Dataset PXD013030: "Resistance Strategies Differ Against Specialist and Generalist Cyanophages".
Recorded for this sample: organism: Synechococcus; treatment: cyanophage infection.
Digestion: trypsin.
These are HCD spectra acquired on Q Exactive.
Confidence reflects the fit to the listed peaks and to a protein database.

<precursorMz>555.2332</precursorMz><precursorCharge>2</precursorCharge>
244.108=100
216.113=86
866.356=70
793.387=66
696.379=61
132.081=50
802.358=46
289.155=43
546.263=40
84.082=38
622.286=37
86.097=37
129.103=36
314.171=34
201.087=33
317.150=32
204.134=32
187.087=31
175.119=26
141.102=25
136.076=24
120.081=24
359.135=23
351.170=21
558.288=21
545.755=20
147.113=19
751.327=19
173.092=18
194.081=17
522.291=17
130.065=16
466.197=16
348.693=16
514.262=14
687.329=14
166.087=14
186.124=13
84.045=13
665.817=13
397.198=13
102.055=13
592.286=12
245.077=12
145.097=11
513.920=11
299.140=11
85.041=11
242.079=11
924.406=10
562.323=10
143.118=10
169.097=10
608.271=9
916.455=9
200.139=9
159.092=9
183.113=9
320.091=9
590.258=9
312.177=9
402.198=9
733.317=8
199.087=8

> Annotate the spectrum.
y1 +K (147.113) | y3 +GM(ox) (351.170) | y4 +D (466.197) | y6 +GV (622.286) | y7 +E (751.327) | y8 +D (866.356) | b2 +GW (244.108) | b3 +D (359.135) | y1-H2O (129.103) | y4-CH4SO (402.198) | y6-CH4SO (558.288) | y7-CH4SO (687.329) | y7-H2O (733.317) | y8-CH4SO (802.358) | a2 (216.113) | int DGM(ox) (320.091) | immonium E-H2O (84.045) | immonium K-NH3 (84.082) | immonium E (102.055) | immonium W (159.092)

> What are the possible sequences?
* GWDEGVDGM(ox)K [confident]

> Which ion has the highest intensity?
m/z 244.108, ion b2, the first 2 residues (GW), charge 1+.